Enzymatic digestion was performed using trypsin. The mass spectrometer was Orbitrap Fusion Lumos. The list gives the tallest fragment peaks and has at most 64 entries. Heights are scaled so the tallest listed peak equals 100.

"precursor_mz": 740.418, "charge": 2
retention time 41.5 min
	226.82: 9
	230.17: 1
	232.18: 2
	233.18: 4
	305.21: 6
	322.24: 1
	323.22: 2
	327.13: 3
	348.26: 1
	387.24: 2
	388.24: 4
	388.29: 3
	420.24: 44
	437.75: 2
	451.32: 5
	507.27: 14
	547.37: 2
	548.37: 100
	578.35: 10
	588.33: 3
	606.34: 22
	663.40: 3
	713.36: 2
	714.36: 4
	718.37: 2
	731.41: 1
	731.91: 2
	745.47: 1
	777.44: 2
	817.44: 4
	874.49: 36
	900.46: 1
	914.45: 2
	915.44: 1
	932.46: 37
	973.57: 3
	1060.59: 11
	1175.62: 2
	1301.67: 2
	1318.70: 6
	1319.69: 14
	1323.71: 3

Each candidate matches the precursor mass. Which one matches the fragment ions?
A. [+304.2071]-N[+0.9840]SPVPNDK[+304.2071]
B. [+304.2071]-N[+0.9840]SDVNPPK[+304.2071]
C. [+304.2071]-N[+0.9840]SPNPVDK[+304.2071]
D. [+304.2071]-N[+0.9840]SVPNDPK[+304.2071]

The answer is [+304.2071]-N[+0.9840]SVPNDPK[+304.2071], option D.

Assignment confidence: 0.99
Fragment ions: 451.32 -> y1+, 548.37 -> y2+, 663.40 -> y3+, 777.44 -> y4+, 874.49 -> y5+, 437.75 -> y5++, 973.57 -> y6+, 1060.59 -> y7+, 420.24 -> b1+, 507.27 -> b2+, 606.34 -> b3+, 817.44 -> b5+, 932.46 -> b6+, 588.33 -> b3-H2O+, 914.45 -> b6-H2O+, 915.44 -> b6-NH3+, 578.35 -> a3+, 731.41 -> prec-H2O++, 731.91 -> prec-NH3++, 327.13 -> internal PND, 305.21 -> intact tag